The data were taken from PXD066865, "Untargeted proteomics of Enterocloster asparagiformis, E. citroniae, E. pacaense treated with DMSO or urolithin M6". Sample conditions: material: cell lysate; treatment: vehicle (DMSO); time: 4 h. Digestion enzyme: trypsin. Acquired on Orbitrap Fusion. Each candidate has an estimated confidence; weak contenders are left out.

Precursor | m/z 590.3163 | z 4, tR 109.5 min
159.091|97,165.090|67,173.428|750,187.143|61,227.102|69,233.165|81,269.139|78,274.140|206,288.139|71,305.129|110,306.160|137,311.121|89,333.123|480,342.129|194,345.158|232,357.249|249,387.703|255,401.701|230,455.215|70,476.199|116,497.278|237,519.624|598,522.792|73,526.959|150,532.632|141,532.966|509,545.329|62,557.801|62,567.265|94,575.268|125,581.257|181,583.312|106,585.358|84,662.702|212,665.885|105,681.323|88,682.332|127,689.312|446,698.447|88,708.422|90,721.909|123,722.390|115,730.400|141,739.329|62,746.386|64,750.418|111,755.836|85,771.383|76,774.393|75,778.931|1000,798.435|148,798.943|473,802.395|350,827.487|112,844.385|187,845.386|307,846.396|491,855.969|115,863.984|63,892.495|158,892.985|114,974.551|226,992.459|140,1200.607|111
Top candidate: SHHNVGGLPEDLKFELVEPLK
Assignment confidence: 0.99
Close rivals: nothing close
Error: -0.8 ppm
Bonds covered: 12 of 20
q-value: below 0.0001
Protein match: GMP synthase (glutamine-hydrolyzing) (guaA, C0D658)
Organism: [Clostridium] asparagiforme
Assignments:
159.091|97 "?",165.090|67 "?",173.428|750 "?",187.143|61 "?",227.102|69 "?",233.165|81 "?",269.139|78 "?",274.140|206 "?",288.139|71 "b5(2+)",305.129|110 "?",306.160|137 "?",311.121|89 "?",333.123|480 "?",342.129|194 "int PED",345.158|232 "b7(2+)",357.249|249 "y3",387.703|255 "?",401.701|230 "b8(2+)",455.215|70 "int LPED",476.199|116 "b4",497.278|237 "?",519.624|598 "y13(3+)",522.792|73 "?",526.959|150 "?",532.632|141 "?",532.966|509 "?",545.329|62 "?",557.801|62 "?",567.265|94 "?",575.268|125 "b5",581.257|181 "?",583.312|106 "int PEDLK",585.358|84 "y5",662.702|212 "?",665.885|105 "y11(2+)",681.323|88 "?",682.332|127 "?",689.312|446 "b7",698.447|88 "y6",708.422|90 "?",721.909|123 "?",722.390|115 "?",730.400|141 "y12(2+)",739.329|62 "?",746.386|64 "?",750.418|111 "?",755.836|85 "?",771.383|76 "?",774.393|75 "?",778.931|1000 "y13(2+)",798.435|148 "?",798.943|473 "?",802.395|350 "b8",827.487|112 "y7",844.385|187 "?",845.386|307 "?",846.396|491 "?",855.969|115 "?",863.984|63 "y15(2+)",892.495|158 "y16(2+)",892.985|114 "?",974.551|226 "y8",992.459|140 "?",1200.607|111 "?"